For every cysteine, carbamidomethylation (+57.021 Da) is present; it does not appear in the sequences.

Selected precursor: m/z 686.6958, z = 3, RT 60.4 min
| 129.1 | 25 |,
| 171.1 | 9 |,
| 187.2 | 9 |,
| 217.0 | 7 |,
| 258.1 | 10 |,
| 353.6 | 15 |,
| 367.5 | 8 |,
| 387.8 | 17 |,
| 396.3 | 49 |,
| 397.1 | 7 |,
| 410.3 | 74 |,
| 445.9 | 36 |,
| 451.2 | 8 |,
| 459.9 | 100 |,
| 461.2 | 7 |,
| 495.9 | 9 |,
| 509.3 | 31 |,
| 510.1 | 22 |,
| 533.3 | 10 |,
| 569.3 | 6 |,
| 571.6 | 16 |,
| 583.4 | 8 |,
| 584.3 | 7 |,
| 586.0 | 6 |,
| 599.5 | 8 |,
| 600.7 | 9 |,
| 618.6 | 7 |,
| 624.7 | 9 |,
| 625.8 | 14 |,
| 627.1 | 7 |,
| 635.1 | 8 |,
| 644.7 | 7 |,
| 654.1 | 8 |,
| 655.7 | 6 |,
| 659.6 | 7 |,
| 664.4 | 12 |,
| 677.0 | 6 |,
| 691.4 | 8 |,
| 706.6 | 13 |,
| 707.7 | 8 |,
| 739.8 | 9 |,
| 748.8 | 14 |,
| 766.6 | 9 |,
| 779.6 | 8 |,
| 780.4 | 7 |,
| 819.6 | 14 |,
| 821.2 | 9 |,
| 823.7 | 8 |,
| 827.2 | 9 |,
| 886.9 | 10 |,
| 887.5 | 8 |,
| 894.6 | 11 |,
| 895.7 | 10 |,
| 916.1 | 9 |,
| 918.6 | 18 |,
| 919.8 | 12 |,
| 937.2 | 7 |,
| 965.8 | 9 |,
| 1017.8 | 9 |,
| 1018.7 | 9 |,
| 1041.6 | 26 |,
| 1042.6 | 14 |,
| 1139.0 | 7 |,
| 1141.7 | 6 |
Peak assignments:
b9²⁺ 410.3
b10²⁺ 459.9
b11²⁺ 509.3
y6 664.4
y12²⁺ 677.0
b8 706.6
b15²⁺ 748.8
y7 779.6
b9 819.6
y8 894.6
b10 918.6
b10 iso1 919.8
y18²⁺ 937.2
y19²⁺ 965.8
b11 1017.8
y9 1041.6
y9 iso1 1042.6
Leading candidate: KGLVGHGGIVVFDDTVDMAK 0.99
PTMs: none
Mass error: +1.9 ppm
Explained intensity: 43%
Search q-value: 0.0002
Precursor neutral mass: 2057.066 Da
Stretches of unproven order: L3-G8, V16-K20

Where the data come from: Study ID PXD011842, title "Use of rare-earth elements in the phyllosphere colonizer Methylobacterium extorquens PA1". The sample originates from Methylorubrum extorquens PA1. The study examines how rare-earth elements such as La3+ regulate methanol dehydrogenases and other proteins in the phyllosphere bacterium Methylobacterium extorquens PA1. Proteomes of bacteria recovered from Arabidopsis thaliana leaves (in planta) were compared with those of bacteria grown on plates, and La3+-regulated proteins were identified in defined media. Experimental condition: strain: PA1; material: bacterial cells. Proteins were proteolysed with trypsin. Acquisition: HCD on Orbitrap Fusion. Fragment masses are of low resolution, good to about 0.5 m/z.